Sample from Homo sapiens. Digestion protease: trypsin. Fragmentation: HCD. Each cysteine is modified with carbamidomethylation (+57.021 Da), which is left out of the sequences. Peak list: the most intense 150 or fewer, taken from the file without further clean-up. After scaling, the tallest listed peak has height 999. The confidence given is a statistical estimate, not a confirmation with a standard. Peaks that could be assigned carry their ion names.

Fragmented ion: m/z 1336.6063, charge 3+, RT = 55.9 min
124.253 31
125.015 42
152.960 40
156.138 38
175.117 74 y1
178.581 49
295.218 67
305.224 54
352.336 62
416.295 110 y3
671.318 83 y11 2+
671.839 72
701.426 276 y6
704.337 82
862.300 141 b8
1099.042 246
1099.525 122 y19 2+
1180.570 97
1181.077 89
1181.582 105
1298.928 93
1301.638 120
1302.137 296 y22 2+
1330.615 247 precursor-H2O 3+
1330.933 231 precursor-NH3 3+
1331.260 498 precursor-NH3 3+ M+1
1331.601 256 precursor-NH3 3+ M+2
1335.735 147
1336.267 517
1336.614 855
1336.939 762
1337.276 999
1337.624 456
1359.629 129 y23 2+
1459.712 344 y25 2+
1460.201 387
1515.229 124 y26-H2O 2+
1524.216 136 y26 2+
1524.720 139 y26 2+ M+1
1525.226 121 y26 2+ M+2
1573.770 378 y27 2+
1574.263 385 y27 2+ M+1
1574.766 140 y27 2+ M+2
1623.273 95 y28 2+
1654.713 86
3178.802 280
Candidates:
1) DDSNESDVVESLDEIYHTGTFAQ[Deamidated]IHEMQDLGDKLR - medium, 75%
2) DDSNESDVVESLDEIYHTGTFAQIHEMQ[Deamidated]DLGDKLR - very low, 10%
The fragments leave the site open.
Protein: Lon protease homolog, mitochondrial (LONP1, P36776) | Protein positions: 171-205 | Species: Homo sapiens | Observed mass: 4006.797 Da